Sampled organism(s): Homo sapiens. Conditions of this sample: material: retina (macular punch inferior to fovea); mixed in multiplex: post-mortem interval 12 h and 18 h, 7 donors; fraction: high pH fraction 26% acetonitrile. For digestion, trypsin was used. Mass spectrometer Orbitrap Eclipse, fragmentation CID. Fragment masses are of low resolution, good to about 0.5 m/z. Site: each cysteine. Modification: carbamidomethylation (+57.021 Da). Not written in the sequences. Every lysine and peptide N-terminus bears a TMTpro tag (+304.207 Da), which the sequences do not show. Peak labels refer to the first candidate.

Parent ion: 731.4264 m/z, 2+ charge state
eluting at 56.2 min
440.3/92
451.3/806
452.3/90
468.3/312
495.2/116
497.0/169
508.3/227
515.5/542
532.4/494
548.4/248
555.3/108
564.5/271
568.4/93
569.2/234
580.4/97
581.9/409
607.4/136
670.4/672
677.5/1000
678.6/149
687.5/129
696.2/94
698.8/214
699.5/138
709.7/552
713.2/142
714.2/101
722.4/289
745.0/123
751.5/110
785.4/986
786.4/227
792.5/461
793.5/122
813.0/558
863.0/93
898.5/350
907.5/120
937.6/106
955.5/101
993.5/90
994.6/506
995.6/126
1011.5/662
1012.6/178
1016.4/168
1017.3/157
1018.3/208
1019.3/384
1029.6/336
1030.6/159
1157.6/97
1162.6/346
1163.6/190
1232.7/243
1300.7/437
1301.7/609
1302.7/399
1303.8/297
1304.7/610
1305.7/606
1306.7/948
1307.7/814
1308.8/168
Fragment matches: 451.3 [y1 +K]; 564.5 [y2 +L]; 677.5 [y3 +L]; 792.5 [y4 +D]; 907.5 [y5 +D]; 994.6 [y6 +S]; 468.3 [b1 +Y]; 555.3 [b2 +S]; 670.4 [b3 +D]; 785.4 [b4 +D]; 898.5 [b5 +L]; 1011.5 [b6 +L]; 993.5 [b6-H2O]; 440.3 [a1]; 722.4 [prec-H2O^2]; 452.3 [y1 13C]; 678.6 [y3 13C]; 786.4 [b4 13C]; 793.5 [y4 13C]; 995.6 [y6 13C]; 1012.6 [b6 13C]
Candidate peptides:
- YSDDLLK | 0.99
Modified residues: only the fixed ones; Elemental formula: C54[13C]14H110N10[15N]4O20; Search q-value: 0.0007; Organism: Homo sapiens; Neutral mass: 1460.838 Da; Order taken from the database: none